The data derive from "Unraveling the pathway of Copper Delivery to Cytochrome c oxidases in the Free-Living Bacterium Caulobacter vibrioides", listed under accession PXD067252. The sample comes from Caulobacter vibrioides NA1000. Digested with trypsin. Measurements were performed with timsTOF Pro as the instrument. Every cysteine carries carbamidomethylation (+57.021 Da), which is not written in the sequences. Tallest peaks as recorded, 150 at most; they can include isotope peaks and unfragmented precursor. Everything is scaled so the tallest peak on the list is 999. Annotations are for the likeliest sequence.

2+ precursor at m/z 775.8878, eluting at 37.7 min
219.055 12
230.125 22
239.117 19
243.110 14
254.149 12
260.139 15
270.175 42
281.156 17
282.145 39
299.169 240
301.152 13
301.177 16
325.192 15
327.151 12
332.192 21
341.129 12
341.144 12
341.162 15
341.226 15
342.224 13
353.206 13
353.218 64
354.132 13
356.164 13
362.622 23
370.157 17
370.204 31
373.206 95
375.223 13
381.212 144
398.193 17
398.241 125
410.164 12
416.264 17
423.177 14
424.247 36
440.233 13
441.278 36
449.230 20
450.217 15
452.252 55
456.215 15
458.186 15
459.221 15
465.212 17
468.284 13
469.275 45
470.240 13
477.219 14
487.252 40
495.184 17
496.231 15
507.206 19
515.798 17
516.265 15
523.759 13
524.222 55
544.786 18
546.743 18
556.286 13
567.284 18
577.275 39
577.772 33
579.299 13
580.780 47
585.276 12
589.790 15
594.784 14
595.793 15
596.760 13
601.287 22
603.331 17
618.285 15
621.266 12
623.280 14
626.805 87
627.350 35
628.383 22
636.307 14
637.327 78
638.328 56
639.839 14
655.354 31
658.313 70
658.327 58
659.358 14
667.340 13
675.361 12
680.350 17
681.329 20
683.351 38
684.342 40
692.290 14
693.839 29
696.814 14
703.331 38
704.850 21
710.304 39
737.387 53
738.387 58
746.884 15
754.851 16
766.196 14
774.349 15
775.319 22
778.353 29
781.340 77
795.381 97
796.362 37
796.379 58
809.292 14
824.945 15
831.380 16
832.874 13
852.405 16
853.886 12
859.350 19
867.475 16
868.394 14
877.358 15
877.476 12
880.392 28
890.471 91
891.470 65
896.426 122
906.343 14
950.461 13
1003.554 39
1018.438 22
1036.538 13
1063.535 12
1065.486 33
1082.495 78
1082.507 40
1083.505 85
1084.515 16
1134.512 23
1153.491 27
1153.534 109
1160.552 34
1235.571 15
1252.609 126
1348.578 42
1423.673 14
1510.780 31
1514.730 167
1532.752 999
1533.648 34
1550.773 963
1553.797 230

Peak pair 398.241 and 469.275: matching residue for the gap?
gap=71.034; residue=alanine (A); residue mass=71.037

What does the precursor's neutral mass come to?
1549.761 Da, from (m/z − 1.00728) × 2.

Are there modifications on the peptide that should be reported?
Modifications to report: none.

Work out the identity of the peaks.
281.16 → b3-H2O
282.15 → b3-NH3
299.17 → b3
341.14 → NPE internal
373.21 → y3
381.21 → b4-NH3
398.19 → y7++
398.24 → b4
423.18 → HGNN internal
452.25 → b5-NH3
469.28 → b5
487.25 → y4
496.23 → AWTH internal
523.76 → b10-H2O++
577.28 → y10++
577.77 → y10++ isotope
580.78 → b11-H2O++
589.79 → b11++
601.29 → y5
618.29 → y11-NH3++
626.81 → y11++
655.35 → b6
658.31 → y6
683.35 → y12++
693.84 → b13-H2O++
738.39 → b7-H2O
778.35 → y7-NH3
795.38 → y7
796.38 → y7 isotope
896.43 → y8
1065.49 → y9-NH3
1082.51 → y9
1153.53 → y10
1160.55 → b11-H2O
1235.57 → y11-NH3
1252.61 → y11
1550.77 → p

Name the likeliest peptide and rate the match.
QGLVAWTHGNNPEK (confidence 99%)

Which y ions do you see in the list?
y3, y4, y5, y6, y7, y8, y9, y10, y11 and y12.